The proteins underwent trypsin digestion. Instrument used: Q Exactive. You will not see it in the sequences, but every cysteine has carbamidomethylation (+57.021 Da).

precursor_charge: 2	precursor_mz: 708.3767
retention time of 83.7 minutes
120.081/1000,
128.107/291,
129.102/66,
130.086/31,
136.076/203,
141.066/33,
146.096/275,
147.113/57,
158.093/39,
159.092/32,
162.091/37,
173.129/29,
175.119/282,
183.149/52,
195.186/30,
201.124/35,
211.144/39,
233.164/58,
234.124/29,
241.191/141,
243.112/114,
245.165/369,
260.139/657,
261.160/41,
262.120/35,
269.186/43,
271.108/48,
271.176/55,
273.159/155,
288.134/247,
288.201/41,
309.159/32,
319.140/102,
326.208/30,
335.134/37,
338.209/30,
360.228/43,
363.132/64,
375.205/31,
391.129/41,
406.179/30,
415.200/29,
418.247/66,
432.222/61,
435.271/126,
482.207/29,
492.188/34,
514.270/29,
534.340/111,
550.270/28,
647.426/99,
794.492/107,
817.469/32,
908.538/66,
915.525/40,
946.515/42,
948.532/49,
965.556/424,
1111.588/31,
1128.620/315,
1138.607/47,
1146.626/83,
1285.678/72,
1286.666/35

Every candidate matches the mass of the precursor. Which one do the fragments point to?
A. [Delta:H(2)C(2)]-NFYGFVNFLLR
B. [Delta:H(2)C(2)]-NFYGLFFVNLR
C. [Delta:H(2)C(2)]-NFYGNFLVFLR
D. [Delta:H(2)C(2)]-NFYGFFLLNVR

C, [Delta:H(2)C(2)]-NFYGNFLVFLR.

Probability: 0.85
Explained peaks:
immonium F	120.081
a2	260.139
y8	965.556
y9	1128.620
y1	175.119
b2	288.134
immonium Y	136.076
y3	435.271
y4	534.340
y6	794.492
int GNF	319.140
y5	647.426
y3-NH3	418.247
y7	908.538
int GNFL	432.222
int FL-CO	233.164
y2-NH3	271.176
y8-NH3	948.532
b2-NH3	271.108
int FLV	360.228
y2	288.201
int FL	261.160
y1-NH3	158.093
int YGN	335.134
int NF	262.120
b1	141.066
y9-NH3	1111.588
int NFL	375.205
int NF-CO	234.124